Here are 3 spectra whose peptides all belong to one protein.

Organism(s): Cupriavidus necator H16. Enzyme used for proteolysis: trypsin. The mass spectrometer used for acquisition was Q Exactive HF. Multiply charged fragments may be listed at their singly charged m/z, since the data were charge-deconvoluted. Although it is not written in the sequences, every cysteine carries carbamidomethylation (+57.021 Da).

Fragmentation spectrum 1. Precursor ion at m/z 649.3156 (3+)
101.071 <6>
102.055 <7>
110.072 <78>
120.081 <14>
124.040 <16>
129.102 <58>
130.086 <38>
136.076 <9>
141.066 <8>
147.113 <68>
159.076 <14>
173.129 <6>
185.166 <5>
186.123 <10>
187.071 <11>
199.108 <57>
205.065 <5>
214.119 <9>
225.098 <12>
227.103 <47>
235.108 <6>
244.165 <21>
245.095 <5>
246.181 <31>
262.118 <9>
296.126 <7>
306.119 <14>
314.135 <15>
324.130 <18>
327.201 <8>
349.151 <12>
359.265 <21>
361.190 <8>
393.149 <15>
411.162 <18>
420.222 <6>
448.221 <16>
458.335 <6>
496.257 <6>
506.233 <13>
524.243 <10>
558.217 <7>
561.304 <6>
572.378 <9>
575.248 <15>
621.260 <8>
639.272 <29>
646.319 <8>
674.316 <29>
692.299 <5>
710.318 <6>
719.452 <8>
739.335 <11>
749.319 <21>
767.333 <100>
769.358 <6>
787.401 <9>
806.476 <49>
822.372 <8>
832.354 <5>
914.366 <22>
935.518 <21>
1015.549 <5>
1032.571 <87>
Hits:
- GEHSIDAGM[Oxidation]PESFNVLVK: 99%
Ions assigned:
m/z 767.333: b8
m/z 1032.571: y9
m/z 110.072: Imm-H
m/z 147.113: y1
m/z 129.102: y1-H2O
m/z 199.108: int PE-CO
m/z 806.476: y7
m/z 227.103: int PE
m/z 130.086: y1-NH3
m/z 246.181: y2
m/z 674.316: int PESFNV
m/z 639.272: b6
m/z 914.366: b9
m/z 749.319: b8-H2O
m/z 935.518: y8
m/z 359.265: y3
m/z 324.130: b3
m/z 411.162: b4
m/z 448.221: int SFNV
m/z 314.135: int PES
m/z 393.149: b4-H2O
m/z 575.248: int PESFN
m/z 120.081: Imm-F
m/z 306.119: b3-H2O
m/z 159.076: a2
m/z 506.233: b5-H2O
m/z 349.151: int SFN
m/z 225.098: int HS
m/z 739.335: a8
m/z 187.071: b2
m/z 524.243: b5
m/z 186.123: int NV-CO
m/z 214.119: int NV
m/z 572.378: y5
m/z 262.118: int FN
m/z 621.260: b6-H2O
m/z 327.201: int NVL
m/z 719.452: y6
m/z 296.126: int PES-H2O
m/z 102.055: Imm-E
m/z 458.335: y4
m/z 235.108: int SF
m/z 205.065: int GM[Oxidation]
m/z 1015.549: y9-NH3
m/z 245.095: int M[Oxidation]P
m/z 692.299: b7-H2O

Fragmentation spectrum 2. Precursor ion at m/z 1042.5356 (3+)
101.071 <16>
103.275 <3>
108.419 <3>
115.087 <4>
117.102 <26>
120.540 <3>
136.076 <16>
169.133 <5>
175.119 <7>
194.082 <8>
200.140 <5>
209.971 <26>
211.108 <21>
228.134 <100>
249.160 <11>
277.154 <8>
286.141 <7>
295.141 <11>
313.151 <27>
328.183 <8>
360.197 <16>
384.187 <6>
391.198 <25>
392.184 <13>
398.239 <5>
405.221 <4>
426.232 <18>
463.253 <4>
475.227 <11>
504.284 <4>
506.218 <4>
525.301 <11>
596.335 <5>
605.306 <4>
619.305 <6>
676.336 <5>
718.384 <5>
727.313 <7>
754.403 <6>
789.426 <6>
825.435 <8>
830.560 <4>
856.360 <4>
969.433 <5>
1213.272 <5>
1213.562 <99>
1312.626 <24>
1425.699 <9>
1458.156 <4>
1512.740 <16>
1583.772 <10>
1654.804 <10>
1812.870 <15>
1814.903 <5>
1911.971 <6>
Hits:
- VQYIDVAPSQIVSAAASLVPFLEHDDANR: 99%
Ions assigned:
m/z 228.134: b2
m/z 1213.562: y10
m/z 313.151: int PSQ
m/z 391.198: b3
m/z 1312.626: y11
m/z 211.108: b2-NH3
m/z 426.232: int PSQI
m/z 1512.740: y13
m/z 360.197: y3
m/z 101.071: Imm-Q
m/z 136.076: Imm-Y
m/z 1812.870: y17
m/z 392.184: int YID
m/z 295.141: int PSQ-H2O
m/z 249.160: int YI-CO
m/z 475.227: y4
m/z 525.301: int PSQIV
m/z 1583.772: y14
m/z 1654.804: y15
m/z 1425.699: y12
m/z 277.154: int YI
m/z 175.119: y1
m/z 286.141: int DVA
m/z 727.313: y6
m/z 1911.971: y18
m/z 789.426: b7
m/z 384.187: int APSQ
m/z 619.305: b5
m/z 718.384: b6
m/z 969.433: y8
m/z 200.140: a2
m/z 504.284: b4
m/z 856.360: y7

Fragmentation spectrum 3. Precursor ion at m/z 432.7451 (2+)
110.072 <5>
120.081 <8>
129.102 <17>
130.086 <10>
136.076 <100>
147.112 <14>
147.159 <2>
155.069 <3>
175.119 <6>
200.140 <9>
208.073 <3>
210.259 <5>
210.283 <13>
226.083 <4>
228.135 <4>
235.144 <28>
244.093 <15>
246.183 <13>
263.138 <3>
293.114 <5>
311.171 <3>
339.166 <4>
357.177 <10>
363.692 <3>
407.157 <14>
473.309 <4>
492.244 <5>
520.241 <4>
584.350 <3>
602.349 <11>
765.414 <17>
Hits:
- VYENIVK: 99%
Ions assigned:
m/z 136.076: Imm-Y
m/z 235.144: a2
m/z 129.102: y1-H2O
m/z 765.414: y6
m/z 244.093: int EN
m/z 147.112: y1
m/z 407.157: int YEN
m/z 246.183: y2
m/z 602.349: y5
m/z 130.086: y1-NH3
m/z 357.177: int ENI
m/z 200.140: int NI-CO
m/z 293.114: int YE
m/z 226.083: int EN-H2O
m/z 473.309: y4
m/z 339.166: int ENI-H2O
m/z 228.135: int NI
m/z 520.241: int YENI
m/z 263.138: b2
m/z 584.350: y5-H2O

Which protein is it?
DNA-directed RNA polymerase subunit beta (rpoB, Q0K606).

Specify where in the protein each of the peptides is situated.
VQYIDVAPSQIVSAAASLVPFLEHDDANR (656-684), VYENIVK (1330-1336), GEHSIDAGMPESFNVLVK (1337-1354).

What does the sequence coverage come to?
Coverage: 54 of 1368 residues, 4%.